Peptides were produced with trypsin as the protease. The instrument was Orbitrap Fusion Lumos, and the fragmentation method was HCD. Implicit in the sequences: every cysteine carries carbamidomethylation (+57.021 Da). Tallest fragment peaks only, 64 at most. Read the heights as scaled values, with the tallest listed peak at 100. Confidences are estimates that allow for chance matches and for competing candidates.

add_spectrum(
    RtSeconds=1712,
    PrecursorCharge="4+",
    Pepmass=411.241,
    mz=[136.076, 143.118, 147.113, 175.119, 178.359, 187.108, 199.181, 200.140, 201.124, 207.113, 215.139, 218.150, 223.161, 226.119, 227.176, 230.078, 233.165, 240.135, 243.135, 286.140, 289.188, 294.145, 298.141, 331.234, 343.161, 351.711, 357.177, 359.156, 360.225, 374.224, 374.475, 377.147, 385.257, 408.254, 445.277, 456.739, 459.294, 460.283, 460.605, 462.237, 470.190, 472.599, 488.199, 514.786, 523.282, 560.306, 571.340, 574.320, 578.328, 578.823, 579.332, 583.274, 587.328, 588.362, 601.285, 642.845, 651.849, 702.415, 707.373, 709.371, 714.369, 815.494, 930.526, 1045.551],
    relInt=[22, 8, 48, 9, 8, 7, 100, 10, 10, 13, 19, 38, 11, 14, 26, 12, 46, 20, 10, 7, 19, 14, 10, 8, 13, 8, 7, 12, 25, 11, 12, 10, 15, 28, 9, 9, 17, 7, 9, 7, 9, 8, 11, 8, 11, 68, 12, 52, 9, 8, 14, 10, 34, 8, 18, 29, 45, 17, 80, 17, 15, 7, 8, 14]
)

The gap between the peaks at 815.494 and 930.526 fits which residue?
The gap amounts to 115.032; the matching residue is aspartate (D) at residue mass 115.027.

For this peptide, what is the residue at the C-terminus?
Lysine, written K.

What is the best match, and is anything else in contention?
LLIEKDDLKDVAAAK 99%

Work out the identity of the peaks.
147.113 = y1+, 199.181 = a2+, 200.140 = y2-H2O+, 201.124 = y2-NH3+, 215.139 = int IE-CO, 218.150 = y2+, 227.176 = b2+, 243.135 = int IE, 286.140 = int DVA, 289.188 = y3+, 351.711 = y7++, 357.177 = int DVAA, 359.156 = int KDD, 360.225 = y4+, 408.254 = y8++, 459.294 = y5+, 472.599 = y13+++, 488.199 = int EKDD, 523.282 = y10++, 574.320 = y6+, 578.328 = y11-H2O++, 587.328 = y11++, 642.845 = y12-H2O++, 651.849 = y12++, 702.415 = y7+, 815.494 = y8+, 930.526 = y9+, 1045.551 = y10+

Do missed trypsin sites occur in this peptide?
Cleavage was missed after K5 and K9, for a total of 2.

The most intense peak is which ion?
Ion: a2+. m/z: 199.181. Corresponds to the first 2 residues (LL), charge 1+, minus CO.